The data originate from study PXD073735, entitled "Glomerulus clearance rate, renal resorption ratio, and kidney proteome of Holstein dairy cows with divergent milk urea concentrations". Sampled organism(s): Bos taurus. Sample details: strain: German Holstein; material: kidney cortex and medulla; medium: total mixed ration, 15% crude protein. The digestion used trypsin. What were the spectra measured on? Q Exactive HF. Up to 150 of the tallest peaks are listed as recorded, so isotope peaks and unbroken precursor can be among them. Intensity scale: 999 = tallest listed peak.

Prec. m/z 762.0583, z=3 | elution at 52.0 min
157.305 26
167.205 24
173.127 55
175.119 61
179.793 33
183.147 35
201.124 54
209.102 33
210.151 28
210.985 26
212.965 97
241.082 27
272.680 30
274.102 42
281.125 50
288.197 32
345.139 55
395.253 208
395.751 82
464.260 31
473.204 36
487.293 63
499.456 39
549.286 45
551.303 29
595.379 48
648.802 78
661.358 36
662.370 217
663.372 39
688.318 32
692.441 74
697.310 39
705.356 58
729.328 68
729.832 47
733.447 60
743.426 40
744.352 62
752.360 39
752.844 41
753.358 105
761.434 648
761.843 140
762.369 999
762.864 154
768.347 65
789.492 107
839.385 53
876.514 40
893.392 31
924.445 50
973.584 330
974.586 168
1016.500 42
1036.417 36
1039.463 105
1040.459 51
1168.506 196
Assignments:
m/z 175.119: y1 +R
m/z 288.197: y2 +L
m/z 595.379: y5 +PPL
m/z 692.441: y6 +P
m/z 789.492: y7 +P
m/z 395.253: y7++
m/z 876.514: y8 +S
m/z 973.584: y9 +P
m/z 487.293: y9++
m/z 274.102: b3 +ASD
m/z 345.139: b4 +A
m/z 473.204: b5 +Q
m/z 395.751: y7++ isotope
m/z 974.586: y9 isotope
Possible peptides:
1. ASDAQPSAASEGPAAPSPPPPLLR	90%
Modifications: none | Theoretical neutral mass: 2283.1495 Da | Precursor error: +1.6 ppm | Share of listed intensity explained: 24% | Bond coverage: 10 of 23 | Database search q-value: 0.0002 | Protein: Synaptic vesicle membrane protein VAT-1 homolog (VAT1, F1MUP9) | Residues: 35-58 | Taxon: Bos taurus | Observed mass: 2283.153 Da | Order not fixed by the main ion series: A1-D3, P6-A15, P20-L22